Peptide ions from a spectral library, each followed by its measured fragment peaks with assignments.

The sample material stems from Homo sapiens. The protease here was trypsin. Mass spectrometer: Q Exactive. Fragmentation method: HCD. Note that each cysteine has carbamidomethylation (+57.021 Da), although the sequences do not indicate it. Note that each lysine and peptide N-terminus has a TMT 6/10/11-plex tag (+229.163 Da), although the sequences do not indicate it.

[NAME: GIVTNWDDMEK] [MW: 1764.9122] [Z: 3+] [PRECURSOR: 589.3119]
|m/z|Intensity|annotation|
|---:|---:|---:|
|159.092|100|immonium W|
|376.275|71|y1|
|714.434|63|b5|
|505.318|59|y2|
|499.344|51|b3|
|400.275|50|b2|
|230.170|41|tag ion|
|600.392|35|b4|
|288.202|32||
|751.385|31|y4|
|892.459|29||
|636.358|28|y3|
|175.119|24||
|763.418|23||
|1022.534|23||
|866.413|20|y5|
|372.280|19|a2|
|287.191|18|b1|
|1021.535|14||
|104.053|13|immonium M|
|582.381|13|b4-H2O|
|132.081|11||
|686.441|10|a5|
|634.376|10||
|1130.566|10|b8|
|487.308|9|y2-H2O|
|696.425|9|b5-H2O|
|471.349|9|a3|
|285.086|9||
|864.466|9||
|102.055|8|immonium E|
|521.292|8||
|158.092|7||
|539.340|7||
|557.275|6||
|771.447|6||
|950.491|6||
|869.459|6||
|170.060|5||
|1005.530|5||
$$$$
ID confidence: firm, 99%

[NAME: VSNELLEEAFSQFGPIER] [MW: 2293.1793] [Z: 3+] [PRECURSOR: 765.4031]
|m/z|Intensity|annotation|
|---:|---:|---:|
|772.443|100|b5|
|659.355|83|b4|
|110.072|82||
|658.401|56||
|771.484|52||
|120.081|51|immonium F|
|885.532|44|b6|
|571.321|44|y5|
|1013.611|43||
|604.349|41||
|230.171|38|tag ion|
|376.277|38||
|1014.590|37||
|933.482|35|y8|
|718.390|33|y6|
|876.465|33||
|1145.640|29||
|102.056|27|immonium E|
|175.120|25|y1|
|1080.552|25|y9|
|884.567|24||
|975.534|22||
|514.300|21|y4|
|761.439|20||
|575.838|18||
|243.134|18|EL internal|
|1143.613|16|b8|
|504.335|15||
|259.092|15|EE internal|
|632.394|14||
|846.448|14|y7|
|1151.587|13|y10|
|443.267|12||
|529.359|11||
|195.089|11||
|136.076|11||
|631.362|11|a4|
|530.308|11||
|1088.616|10||
|386.724|10||
$$$$
ID confidence: firm, 99%